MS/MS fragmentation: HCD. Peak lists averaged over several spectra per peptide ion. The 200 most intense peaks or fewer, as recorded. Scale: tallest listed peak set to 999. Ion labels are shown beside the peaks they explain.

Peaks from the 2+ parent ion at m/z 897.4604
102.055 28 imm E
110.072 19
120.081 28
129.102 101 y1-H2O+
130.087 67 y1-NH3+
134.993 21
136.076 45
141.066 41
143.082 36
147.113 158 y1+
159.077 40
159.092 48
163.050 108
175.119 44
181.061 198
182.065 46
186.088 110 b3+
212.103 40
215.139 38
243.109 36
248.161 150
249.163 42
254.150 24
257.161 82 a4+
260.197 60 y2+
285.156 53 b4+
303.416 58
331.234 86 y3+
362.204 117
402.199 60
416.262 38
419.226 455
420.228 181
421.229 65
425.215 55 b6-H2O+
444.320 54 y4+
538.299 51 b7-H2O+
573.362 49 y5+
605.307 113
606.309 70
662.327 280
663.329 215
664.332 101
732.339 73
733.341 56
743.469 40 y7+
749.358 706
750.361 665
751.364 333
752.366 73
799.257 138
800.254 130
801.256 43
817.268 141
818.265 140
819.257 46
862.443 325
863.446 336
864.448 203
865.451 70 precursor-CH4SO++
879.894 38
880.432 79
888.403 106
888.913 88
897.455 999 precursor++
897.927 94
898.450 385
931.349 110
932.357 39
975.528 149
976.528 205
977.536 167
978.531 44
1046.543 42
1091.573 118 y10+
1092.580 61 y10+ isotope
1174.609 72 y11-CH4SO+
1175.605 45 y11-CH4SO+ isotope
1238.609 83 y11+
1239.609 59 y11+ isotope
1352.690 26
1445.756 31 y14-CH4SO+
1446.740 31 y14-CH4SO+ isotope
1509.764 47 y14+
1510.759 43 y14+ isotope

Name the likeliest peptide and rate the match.
GGAVGTLM[+15.9949]SNM[+15.9949]GLELALK
How sure: firm
Other candidates: none in contention

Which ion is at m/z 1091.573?
Ion y10+ is the peak at m/z 1091.573: the last 10 residues (SNMGLELALK), charge 1+.

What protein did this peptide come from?
Phosphoglucosamine mutase (glmM, P31120), residues 278 to 295.

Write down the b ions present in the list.
b3 and b4.